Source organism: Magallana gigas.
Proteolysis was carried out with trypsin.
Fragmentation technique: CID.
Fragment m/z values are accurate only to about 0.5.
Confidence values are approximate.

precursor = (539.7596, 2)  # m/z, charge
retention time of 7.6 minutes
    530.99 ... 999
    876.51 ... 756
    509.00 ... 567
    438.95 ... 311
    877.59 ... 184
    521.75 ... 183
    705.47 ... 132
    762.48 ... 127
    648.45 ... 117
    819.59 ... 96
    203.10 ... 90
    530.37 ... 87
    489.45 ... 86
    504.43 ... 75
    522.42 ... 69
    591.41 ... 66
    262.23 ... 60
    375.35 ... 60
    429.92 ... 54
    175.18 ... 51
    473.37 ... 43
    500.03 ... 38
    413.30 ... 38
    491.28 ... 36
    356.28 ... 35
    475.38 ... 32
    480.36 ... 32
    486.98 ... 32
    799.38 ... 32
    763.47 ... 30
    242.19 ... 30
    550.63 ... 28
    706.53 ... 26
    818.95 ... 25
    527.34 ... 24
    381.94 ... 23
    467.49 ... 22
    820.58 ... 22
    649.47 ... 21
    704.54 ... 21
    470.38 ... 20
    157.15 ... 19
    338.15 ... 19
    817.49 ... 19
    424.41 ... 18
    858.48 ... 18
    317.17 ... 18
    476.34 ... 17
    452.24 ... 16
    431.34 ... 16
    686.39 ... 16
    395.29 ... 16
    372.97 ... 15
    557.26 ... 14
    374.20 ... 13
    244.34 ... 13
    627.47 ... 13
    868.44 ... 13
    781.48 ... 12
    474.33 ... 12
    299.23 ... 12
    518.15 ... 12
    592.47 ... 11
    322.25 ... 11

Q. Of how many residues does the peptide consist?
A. Residue count: 12.

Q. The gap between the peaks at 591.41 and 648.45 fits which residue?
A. The gap equals 57.04 and corresponds to glycine (G), which has a residue mass of 57.02.

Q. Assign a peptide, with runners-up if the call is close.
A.
1. TTGGGGGSELSR, very high, 99%

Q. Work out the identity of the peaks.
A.
| m/z | ion |
|---|---|
| 203.10 | b2+ |
| 242.19 | b3-H2O+ |
| 262.23 | y2+ |
| 356.28 | b5-H2O+ |
| 375.35 | y3+ |
| 381.94 | y8++ |
| 413.30 | b6-H2O+ |
| 438.95 | y10++ |
| 470.38 | b7-H2O+ |
| 489.45 | y11++ |
| 504.43 | y4+ |
| 530.99 | precursor-H2O++ |
| 591.41 | y5+ |
| 592.47 | y5+ iso1 |
| 648.45 | y6+ |
| 649.47 | y6+ iso1 |
| 705.47 | y7+ |
| 706.53 | y7+ iso1 |
| 762.48 | y8+ |
| 763.47 | y8+ iso1 |
| 799.38 | b10-H2O+ |
| 817.49 | b10+ |
| 819.59 | y9+ |
| 820.58 | y9+ iso1 |
| 876.51 | y10+ |
| 877.59 | y10+ iso1 |

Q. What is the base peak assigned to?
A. You are looking at precursor-H2O++ at m/z 530.99, which corresponds to the whole peptide after loss of water.

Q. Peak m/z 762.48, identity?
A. For m/z 762.48, the assignment is y8+: the last 8 residues (GGGSELSR), charge 1+.